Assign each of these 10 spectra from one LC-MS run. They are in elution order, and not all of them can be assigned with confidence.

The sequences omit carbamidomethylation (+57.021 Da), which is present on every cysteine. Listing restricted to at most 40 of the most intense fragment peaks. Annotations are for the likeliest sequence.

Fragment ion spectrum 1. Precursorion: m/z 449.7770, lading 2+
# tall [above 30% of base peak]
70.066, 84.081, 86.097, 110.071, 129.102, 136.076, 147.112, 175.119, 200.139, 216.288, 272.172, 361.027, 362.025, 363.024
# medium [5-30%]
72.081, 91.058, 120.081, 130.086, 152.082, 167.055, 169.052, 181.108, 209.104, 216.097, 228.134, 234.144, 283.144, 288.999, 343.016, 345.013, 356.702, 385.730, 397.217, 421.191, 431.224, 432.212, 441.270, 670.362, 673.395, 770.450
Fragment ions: Imm-P = 70.066, Imm-K-NH3 = 84.081, Imm-L/I = 86.097, y1 = 175.119, y7 2+ = 385.730, parent-NH3 2+ = 441.270, y6 = 673.395, y7 = 770.450
Suggested sequence: KPNSALLR, probability 90%
Mass error: -0.2 ppm

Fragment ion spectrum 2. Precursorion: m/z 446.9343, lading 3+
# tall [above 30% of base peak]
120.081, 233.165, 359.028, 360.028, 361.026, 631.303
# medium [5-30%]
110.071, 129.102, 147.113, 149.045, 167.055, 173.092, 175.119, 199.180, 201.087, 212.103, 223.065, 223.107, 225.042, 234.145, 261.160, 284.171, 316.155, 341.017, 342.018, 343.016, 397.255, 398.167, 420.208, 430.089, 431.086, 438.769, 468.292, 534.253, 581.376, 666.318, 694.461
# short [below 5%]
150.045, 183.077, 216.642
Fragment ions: Imm-F = 120.081, y1-H2O = 129.102, y1 = 147.113, a2 = 223.107, b3 = 398.167
Suggested sequence: SYFKQGLVIRK, probability 60%

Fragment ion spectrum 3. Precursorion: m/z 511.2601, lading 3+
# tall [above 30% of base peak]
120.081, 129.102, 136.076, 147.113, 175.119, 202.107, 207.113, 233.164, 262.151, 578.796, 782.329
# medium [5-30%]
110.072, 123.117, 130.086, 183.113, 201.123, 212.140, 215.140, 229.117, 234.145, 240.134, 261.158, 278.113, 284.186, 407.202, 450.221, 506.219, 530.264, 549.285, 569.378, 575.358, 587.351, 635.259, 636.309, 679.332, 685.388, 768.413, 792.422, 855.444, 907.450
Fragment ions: Imm-H = 110.072, Imm-F = 120.081, y1 = 175.119, a2 = 233.164, b2 = 261.158, b5 = 530.264, y11 2+ = 578.796, y12 2+ = 636.309, b13 2+ = 679.332, y7 = 768.413, y8 = 855.444
Suggested sequence: FLDPGFSSHQAVAR, probability 90%
Mass error: +0.4 ppm

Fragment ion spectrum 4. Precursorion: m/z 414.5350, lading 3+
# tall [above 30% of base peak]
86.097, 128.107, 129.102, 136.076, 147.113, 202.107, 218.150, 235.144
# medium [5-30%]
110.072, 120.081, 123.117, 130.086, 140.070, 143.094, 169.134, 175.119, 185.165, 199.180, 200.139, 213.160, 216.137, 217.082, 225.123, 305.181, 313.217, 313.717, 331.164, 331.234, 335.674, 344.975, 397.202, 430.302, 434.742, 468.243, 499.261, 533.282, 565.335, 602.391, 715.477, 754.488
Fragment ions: Imm-L/I = 86.097, Imm-F = 120.081, Imm-Y = 136.076, y1 = 175.119, a2 = 217.082, y6 2+ = 434.742, y7 2+ = 499.261
Suggested sequence: DEEYRNFLR, probability 90%
Mass error: -0.4 ppm

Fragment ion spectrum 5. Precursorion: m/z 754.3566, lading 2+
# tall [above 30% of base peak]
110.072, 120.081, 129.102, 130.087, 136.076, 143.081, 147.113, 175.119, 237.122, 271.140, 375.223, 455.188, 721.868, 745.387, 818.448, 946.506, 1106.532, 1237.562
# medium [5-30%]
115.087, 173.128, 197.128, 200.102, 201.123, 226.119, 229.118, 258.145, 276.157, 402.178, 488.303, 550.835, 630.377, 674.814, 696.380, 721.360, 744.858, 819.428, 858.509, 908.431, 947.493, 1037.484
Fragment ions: a2 = 115.087, y1-H2O = 129.102, y1-NH3 = 130.087, b2 = 143.081, y1 = 147.113, internal-AQ = 200.102, internal-VE-CO = 201.123, internal-VE = 229.118, y2-H2O = 258.145, b3 = 271.140, y2 = 276.157, y3 = 375.223, b4 = 402.178, y4 = 488.303, y6 = 630.377, y13-NH3 2+ = 674.814, y8 = 818.448, y10 = 946.506, y11 = 1106.532, y12 = 1237.562
Suggested sequence: AAQMCGAGMAAIVEK, probability 99%
Mass error: -0.4 ppm

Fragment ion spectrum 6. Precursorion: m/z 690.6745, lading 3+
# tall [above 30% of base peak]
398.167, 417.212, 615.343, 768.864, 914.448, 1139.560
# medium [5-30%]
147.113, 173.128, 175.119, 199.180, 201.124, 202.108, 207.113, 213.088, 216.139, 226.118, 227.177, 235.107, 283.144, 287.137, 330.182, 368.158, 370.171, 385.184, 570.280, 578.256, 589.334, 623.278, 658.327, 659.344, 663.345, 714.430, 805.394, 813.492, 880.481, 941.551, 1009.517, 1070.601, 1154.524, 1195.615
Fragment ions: internal-SI-CO = 173.128, y1 = 175.119, internal-SI = 201.124, a2 = 207.113, internal-PD = 213.088, internal-QP = 226.118, b2 = 235.107, b3-H2O = 330.182, internal-PDGQ = 398.167, b4-H2O = 417.212, y10 2+ = 570.280, internal-PDGQPQ = 623.278, y14 2+ = 768.864, y8 = 914.448, y10 = 1139.560
Suggested sequence: FSISVPDGQPQPSDHGVFR, probability 90%
Mass error: +2.4 ppm

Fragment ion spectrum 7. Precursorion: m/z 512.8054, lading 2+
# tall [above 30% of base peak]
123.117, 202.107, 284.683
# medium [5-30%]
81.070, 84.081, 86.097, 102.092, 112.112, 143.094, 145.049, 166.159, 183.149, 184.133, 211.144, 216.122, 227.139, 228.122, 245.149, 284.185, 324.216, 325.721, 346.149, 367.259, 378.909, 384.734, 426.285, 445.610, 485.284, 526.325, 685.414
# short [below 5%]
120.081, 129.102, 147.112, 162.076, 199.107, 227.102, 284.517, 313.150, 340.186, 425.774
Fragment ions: Imm-L/I = 86.097, a2 = 183.149, b2 = 211.144, b3 = 340.186, y5 = 685.414
Suggested sequence: LPETPRRR, probability 80%

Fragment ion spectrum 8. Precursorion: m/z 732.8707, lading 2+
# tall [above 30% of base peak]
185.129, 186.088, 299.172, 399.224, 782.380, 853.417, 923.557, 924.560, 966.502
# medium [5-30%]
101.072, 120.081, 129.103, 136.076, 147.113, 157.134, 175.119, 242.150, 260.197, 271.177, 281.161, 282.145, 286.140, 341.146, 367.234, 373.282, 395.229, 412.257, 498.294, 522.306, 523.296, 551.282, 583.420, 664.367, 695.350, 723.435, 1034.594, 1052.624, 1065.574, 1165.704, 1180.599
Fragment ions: Imm-Q = 101.072, Imm-F = 120.081, y1 = 175.119
Suggested sequence: M[+15.9949]VEFLQGIVPCR, probability 50%
Likely also present: LAVDVIASSFGQTR (2+), giving b2 = 185.129, b4 = 399.224, b5 = 498.294, y6 = 695.350, y7 = 782.380, y8 = 853.417, y9 = 966.502, y10 = 1065.574, y11 = 1180.599

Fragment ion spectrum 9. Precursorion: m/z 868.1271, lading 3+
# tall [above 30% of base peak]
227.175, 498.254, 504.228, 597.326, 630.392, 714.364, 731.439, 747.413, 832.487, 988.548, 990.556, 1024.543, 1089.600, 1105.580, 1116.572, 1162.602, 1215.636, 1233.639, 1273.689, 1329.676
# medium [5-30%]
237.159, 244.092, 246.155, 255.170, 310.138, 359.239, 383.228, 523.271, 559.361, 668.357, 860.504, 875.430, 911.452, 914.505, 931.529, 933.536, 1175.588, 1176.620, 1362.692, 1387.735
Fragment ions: b9 2+ = 523.271, y6 = 747.413, y7 = 860.504, b7 = 875.430, y8-NH3 = 914.505, y8 = 931.529, y9 = 988.548, y10 = 1089.600, b21-H2O 2+ = 1105.580, b10 = 1116.572, y11 = 1176.620, b11 = 1215.636, y12 = 1273.689, b12 = 1329.676, y13 = 1387.735
Suggested sequence: IREESLM[+15.9949]LGAVNPSTGALPFQSLR, probability 90%
Mass error: +0.4 ppm

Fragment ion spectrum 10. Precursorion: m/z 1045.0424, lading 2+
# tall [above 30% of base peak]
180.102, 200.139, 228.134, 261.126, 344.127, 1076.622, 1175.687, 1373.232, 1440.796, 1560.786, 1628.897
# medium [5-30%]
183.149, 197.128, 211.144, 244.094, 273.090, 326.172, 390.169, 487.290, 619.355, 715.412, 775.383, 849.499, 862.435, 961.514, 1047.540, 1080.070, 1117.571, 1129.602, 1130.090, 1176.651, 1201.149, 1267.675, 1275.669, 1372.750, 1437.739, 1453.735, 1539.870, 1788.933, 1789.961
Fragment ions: y5 = 619.355, y9 = 1047.540, y11 = 1275.669, y14 = 1560.786
Suggested sequence: QSVTIGEVVEEDLAPFSLR, probability 60%

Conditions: Sample species: Mus musculus. Sample conditions: strain: C57BL/6; material: jejunum enterocytes. The protease here was trypsin. The experiment used HCD for fragmentation.